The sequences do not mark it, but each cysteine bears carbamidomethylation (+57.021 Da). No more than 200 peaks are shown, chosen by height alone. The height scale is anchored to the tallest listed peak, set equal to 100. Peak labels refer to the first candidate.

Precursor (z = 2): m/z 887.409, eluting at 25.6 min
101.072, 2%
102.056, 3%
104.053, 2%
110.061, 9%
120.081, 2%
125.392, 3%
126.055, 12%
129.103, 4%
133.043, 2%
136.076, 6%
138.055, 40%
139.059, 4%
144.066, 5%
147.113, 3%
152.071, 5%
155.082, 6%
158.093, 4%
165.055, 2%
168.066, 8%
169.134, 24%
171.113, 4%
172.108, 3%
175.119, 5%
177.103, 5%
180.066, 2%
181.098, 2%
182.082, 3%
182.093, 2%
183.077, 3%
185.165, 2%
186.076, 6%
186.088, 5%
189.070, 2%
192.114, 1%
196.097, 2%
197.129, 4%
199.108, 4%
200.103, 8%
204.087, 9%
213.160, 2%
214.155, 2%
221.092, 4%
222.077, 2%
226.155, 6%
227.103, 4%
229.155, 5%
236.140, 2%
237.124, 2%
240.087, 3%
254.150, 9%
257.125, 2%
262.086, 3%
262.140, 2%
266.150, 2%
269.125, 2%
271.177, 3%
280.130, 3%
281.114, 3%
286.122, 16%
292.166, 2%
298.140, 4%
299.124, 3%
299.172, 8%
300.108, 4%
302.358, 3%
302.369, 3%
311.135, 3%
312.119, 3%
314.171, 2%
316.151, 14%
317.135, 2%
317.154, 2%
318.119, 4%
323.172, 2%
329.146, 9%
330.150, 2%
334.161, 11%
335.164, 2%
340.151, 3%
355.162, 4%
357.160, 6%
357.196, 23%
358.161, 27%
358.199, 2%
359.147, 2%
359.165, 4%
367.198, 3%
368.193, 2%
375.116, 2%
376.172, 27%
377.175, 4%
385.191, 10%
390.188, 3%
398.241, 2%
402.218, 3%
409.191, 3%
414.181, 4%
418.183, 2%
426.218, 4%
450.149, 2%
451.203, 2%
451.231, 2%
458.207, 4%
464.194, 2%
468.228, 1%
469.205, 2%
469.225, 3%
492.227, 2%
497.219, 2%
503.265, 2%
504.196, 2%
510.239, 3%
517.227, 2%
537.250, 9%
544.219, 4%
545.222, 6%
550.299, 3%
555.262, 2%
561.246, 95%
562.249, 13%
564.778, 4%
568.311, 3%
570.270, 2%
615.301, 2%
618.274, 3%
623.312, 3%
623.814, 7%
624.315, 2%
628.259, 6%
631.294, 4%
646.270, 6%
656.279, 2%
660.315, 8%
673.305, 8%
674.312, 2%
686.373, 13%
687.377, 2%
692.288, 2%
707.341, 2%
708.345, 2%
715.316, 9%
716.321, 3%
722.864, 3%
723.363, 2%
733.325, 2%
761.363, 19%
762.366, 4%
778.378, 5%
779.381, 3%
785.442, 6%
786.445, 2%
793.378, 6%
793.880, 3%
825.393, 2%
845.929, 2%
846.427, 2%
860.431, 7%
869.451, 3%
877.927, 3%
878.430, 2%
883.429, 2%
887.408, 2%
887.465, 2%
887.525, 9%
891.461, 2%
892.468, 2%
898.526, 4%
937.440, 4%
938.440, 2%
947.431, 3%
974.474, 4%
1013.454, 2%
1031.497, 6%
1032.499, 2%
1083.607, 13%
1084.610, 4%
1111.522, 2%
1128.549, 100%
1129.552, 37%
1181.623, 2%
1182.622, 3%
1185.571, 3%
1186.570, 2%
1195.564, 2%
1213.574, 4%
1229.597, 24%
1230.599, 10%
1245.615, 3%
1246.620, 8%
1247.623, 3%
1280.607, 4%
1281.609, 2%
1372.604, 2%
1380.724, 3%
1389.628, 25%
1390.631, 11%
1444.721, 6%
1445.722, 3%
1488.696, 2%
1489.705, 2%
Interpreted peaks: y1 +R = 175.119, y3 +CE = 464.194, y4 +P = 561.246, y5 +V = 660.315, y6 +T = 761.363, y7 +V = 860.431, y8 +N = 974.474, y9 +G = 1031.497, y10 +P = 1128.549, y10 2+ = 564.778, y11 +T = 1229.597, y11 2+ = 615.301, y12 +C = 1389.628, y13 +V = 1488.696, y14 2+ +P = 793.378, b2 +MG = 189.070, b3 +P = 286.122, b4 +V = 385.191, b5 +C = 545.222, b6 +T = 646.270, b10 = 1013.454, b12 +TV = 1213.574, y1-NH3 = 158.093, y4-NH3 = 544.219, y10-NH3 = 1111.522, y12-NH3 = 1372.604, b6-H2O = 628.259, b12-H2O = 1195.564, a4 = 357.196, a5 = 517.227, a6 = 618.274, a12 = 1185.571, prec 2+ = 887.408, int(GP) = 155.082, int(PV-CO) = 169.134, int(TP-CO) = 171.113, int(TP-H2O) = 181.098, int(PV) = 197.129, int(TP) = 199.108, int(GPV) = 254.150, int(CT) = 262.086, int(PGN) = 269.125, int(PVC) = 357.160, int(PGNV) = 368.193, int(GPVC) = 414.181, int(PVCT) = 458.207, int(PVCTP) = 555.262, int(PGNVTV) = 568.311, imm(E) = 102.056, imm(M) = 104.053, imm(C(cam)) = 133.043, a4 iso1 = 358.199, y4 iso1 = 562.249, y6 iso1 = 762.366, y14 2+ iso1 = 793.880, y9 iso1 = 1032.499, y10 iso1 = 1129.552, a12 iso1 = 1186.570, y11 iso1 = 1230.599, y12 iso1 = 1390.631, y13 iso1 = 1489.705
Sequence: MGPVCTPGNVTVPCER
Conf.: confident, 99%
PTMs: only the fixed ones
Theoretical neutral mass: 1772.8008 Da
Share of listed intensity explained: 49%

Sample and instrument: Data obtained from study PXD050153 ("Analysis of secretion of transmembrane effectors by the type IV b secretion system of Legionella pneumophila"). The sample under study is from Legionella pneumophila. Digestion enzyme: trypsin. Instrument = Q Exactive; fragmentation = HCD.